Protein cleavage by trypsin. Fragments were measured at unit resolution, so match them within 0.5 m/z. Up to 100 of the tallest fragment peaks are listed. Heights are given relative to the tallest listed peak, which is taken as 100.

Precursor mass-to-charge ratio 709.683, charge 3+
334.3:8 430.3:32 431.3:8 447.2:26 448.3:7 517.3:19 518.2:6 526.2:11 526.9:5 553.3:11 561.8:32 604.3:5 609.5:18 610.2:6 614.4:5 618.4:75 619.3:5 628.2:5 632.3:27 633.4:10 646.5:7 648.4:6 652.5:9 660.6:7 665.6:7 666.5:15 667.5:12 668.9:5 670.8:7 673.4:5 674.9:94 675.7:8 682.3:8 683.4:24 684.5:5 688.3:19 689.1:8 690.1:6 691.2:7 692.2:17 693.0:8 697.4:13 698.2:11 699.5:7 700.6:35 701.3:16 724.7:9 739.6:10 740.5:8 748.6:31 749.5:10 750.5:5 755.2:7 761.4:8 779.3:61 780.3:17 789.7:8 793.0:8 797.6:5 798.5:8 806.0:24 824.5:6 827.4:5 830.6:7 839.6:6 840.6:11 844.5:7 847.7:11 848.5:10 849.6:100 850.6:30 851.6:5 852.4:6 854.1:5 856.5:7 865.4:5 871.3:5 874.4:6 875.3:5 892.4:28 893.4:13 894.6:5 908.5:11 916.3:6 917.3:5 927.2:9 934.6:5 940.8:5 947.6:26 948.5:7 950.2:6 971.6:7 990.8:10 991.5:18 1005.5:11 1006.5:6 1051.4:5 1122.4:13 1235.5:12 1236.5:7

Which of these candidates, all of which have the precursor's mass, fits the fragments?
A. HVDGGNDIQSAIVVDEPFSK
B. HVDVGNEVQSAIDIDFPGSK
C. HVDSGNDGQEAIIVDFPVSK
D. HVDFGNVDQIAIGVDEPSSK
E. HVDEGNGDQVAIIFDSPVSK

Answer: E
The b and y ions that match come to 6 for A, 7 for B, 10 for C, 5 for D and 21 for E.

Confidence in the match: 0.99
Matched peaks: 430.3 y4, 517.3 y5, 632.3 y6, 779.3 y7, 892.4 y8, 1005.5 y9, 652.5 y12^2+, 1051.4 b10, 526.2 b10^2+, 1122.4 b11, 561.8 b11^2+, 1235.5 b12, 618.4 b12^2+, 674.9 b13^2+, 748.6 b14^2+, 806.0 b15^2+, 849.6 b16^2+, 947.6 b18^2+, 761.4 y7-H2O, 691.2 b7-H2O, 692.2 b7-NH3, 739.6 b14-H2O^2+, 431.3 y4 isotope, 518.2 y5 isotope, 633.4 y6 isotope, 693.0 b7-NH3 isotope, 780.3 y7 isotope, 893.4 y8 isotope, 1006.5 y9 isotope, 1236.5 b12 isotope